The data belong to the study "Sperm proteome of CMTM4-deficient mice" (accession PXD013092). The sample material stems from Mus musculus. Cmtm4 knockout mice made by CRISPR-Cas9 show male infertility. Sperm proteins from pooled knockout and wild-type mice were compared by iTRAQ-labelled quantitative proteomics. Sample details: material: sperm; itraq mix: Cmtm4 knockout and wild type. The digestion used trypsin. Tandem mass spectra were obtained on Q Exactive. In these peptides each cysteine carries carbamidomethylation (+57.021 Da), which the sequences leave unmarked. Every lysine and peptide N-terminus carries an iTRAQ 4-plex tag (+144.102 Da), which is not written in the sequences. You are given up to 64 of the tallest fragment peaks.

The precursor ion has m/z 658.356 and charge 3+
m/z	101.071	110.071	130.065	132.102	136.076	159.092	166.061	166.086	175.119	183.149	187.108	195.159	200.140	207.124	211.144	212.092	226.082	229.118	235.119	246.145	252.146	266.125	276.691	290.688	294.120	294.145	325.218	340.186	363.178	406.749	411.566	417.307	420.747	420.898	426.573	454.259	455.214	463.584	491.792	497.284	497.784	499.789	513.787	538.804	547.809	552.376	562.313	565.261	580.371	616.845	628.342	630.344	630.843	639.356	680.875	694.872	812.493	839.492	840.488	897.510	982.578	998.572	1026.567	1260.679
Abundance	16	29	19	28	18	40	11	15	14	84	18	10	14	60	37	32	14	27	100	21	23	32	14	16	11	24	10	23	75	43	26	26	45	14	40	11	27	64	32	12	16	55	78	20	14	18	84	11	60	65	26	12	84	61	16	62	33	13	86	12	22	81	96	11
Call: KYPYWPHQPIENL, probability 99%
PTMs: only the fixed ones; Theoretical neutral mass: 1972.0451 Da; Share of listed intensity explained: 48%; Bond coverage: 9 of 12; From protein: ATP synthase peripheral stalk subunit d, mitochondrial (Atp5pd, Q9DCX2); Location: 149-161; Protein's organism: Mus musculus; Observed mass: 1972.046 Da; Residues whose order the peaks leave open: P3-Y4, P9-E11
Fragment matches: 1026.567 is b5, 840.488 is b4, 562.313 is b6^2, 630.843 is b7^2, 998.572 is a5, 513.787 is b5^2, 363.178 is internal PHQ, 694.872 is b8^2, 580.371 is b2, 420.747 is b4^2, 159.092 is W immonium, 812.493 is a4, 110.071 is H immonium, 132.102 is y1, 229.118 is y2-NH3, 417.307 is b1, 340.186 is internal PIE, 246.145 is y2, 552.376 is a2, 136.076 is Y immonium, 290.688 is b2^2, 101.071 is Q immonium, 1260.679 is b7